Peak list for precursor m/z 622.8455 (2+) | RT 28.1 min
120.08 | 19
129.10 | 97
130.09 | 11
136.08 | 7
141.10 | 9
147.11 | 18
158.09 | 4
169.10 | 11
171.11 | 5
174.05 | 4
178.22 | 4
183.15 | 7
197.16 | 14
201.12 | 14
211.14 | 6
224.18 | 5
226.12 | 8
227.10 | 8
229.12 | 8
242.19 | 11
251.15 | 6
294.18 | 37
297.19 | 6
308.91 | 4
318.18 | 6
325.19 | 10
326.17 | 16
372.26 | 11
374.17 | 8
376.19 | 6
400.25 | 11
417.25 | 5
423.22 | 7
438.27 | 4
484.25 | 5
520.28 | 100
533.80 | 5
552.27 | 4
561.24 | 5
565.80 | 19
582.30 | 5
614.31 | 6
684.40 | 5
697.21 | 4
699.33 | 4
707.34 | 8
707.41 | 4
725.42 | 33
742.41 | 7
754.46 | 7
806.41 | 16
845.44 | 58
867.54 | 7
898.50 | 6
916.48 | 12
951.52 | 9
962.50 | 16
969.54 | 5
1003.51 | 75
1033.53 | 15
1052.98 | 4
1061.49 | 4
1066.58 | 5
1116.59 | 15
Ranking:
1) KISAPLDPEFK: secure, 99%
Modified residues: none
Formula: C58H93N13O17
Precursor mass error: -3.8 ppm
Explained intensity: 70%
Backbone bonds with an ion: 8 of 10
Source protein: Knr4/Smi1-like domain-containing protein (Fjoh_4614, A5FAZ7)
Protein positions: 146-156
Species: Flavobacterium johnsoniae
Observed mass: 1243.676 Da
Order not fixed by the main ion series: P5-D7
Identified fragments: F immonium 120.08, y1-H2O+ 129.10, y1-NH3+ 130.09, int. AP-CO 141.10, y1+ 147.11, int. AP 169.10, int. IS 201.12, b2-H2O+ 224.18, int. PE 227.10, int. LD 229.12, b2+ 242.19, y2+ 294.18, int. PLD 326.17, a4+ 372.26, int. PEF 374.17, b4+ 400.25, y3+ 423.22, y4+ 520.28, int. PLDPE 552.27, int. PLDPEF 699.33, b7-H2O+ 707.41, b7+ 725.42, y7+ 845.44, y8+ 916.48, b9+ 951.52, y9+ 1003.51, y10+ 1116.59
Probably co-isolated: IPAGVVDGM[+15.9949]QLK, 2+, precursor 622.34. Ions: b2+ 211.14, b5+ 438.27, y6+ 707.34, y7+ 806.41, y9+ 962.50, y10+ 1033.53

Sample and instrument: The sample comes from Flavobacterium johnsoniae UW101. Cells fractionated into membrane, soluble and culture fluid; SDS-PAGE, 12 gel bands excised, in-gel trypsin digestion; label-free LC-MS/MS on Orbitrap Fusion Lumos. Recorded for this sample: strain: UW101; extract: SDS-PAGE gel bands, trypsin digest. Proteins were subjected to digestion with trypsin. The mass spectrometer used for acquisition was Orbitrap Fusion Lumos.